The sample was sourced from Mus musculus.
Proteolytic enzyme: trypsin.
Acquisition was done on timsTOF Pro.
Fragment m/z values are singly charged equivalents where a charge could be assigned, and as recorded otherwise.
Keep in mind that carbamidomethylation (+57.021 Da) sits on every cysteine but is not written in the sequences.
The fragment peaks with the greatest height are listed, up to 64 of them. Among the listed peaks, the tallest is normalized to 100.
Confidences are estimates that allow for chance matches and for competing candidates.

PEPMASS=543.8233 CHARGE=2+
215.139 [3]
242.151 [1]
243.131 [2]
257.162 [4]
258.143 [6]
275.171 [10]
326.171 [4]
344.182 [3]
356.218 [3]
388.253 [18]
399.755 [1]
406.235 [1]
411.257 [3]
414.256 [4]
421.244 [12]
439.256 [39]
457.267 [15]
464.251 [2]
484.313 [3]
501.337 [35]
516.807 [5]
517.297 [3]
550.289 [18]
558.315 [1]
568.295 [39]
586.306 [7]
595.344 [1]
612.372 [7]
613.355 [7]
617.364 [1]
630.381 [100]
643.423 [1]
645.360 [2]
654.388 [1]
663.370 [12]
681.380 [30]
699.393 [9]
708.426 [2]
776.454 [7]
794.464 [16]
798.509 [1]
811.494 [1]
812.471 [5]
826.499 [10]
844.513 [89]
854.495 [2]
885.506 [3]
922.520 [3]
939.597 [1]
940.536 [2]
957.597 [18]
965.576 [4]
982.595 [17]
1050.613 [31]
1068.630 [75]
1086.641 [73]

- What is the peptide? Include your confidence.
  {"ELK(hib)ELIQK": "good", "ELK(hib)ELLQK": "speculative"}
Leucine and isoleucine cannot be told apart here.

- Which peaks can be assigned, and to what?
  y2 = 275.171 | y3 = 388.253 | y4 = 501.337 | y5 = 630.381 | y6 = 844.513 | y7 = 957.597 | b2 = 243.131 | b3 = 457.267 | b4 = 586.306 | b5 = 699.393 | b6 = 812.471 | b7 = 940.536 | y2-H2O = 257.162 | y2-NH3 = 258.143 | y4-NH3 = 484.313 | y5-H2O = 612.372 | y5-NH3 = 613.355 | y6-H2O = 826.499 | y7-H2O = 939.597 | b3-H2O = 439.256 | b4-H2O = 568.295 | b5-H2O = 681.380 | b6-H2O = 794.464 | b7-H2O = 922.520 | a2 = 215.139 | a4 = 558.315 | parent = 1086.641 | IQ internal = 242.151 | K(hib)E-H2O internal = 326.171 | K(hib)E internal = 344.182 | ELI internal = 356.218